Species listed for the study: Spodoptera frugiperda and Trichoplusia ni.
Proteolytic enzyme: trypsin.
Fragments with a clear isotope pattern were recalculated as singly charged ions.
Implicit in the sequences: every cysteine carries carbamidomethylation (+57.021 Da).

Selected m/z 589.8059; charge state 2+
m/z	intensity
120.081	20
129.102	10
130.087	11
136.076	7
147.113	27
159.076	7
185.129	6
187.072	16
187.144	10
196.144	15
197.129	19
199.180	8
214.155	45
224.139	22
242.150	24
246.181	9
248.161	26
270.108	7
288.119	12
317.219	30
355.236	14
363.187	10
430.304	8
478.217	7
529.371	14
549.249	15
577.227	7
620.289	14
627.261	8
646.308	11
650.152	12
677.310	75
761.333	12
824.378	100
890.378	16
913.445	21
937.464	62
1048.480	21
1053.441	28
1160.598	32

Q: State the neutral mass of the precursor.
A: 1177.597 Da; that is (m/z − 1.00728) times 2.

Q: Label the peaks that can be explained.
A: 147.113 is y1+ +K | 248.161 is y2+ +T | 363.187 is y3+ +D | 478.217 is y4+ +D | 549.249 is y5+ +A | 620.289 is y6+ +A | 677.310 is y7+ +G | 824.378 is y8+ +F | 937.464 is y9+ +I | 242.150 is b2+ +QL | 355.236 is b3+ +I | 129.102 is y1-H2O+ | 130.087 is y1-NH3+ | 224.139 is b2-H2O+ | 913.445 is b9-H2O+ | 214.155 is a2+ | 159.076 is internal AD-CO | 187.072 is internal AD | 120.081 is imm. F

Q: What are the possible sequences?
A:
- QLIFGAADDTK: 0.99

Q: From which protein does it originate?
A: Transducin beta-like protein 3 (LOC118264413, A0A9R0CXL9, Spodoptera frugiperda), residues 164 to 174 (other genes whose proteins hold it: 2).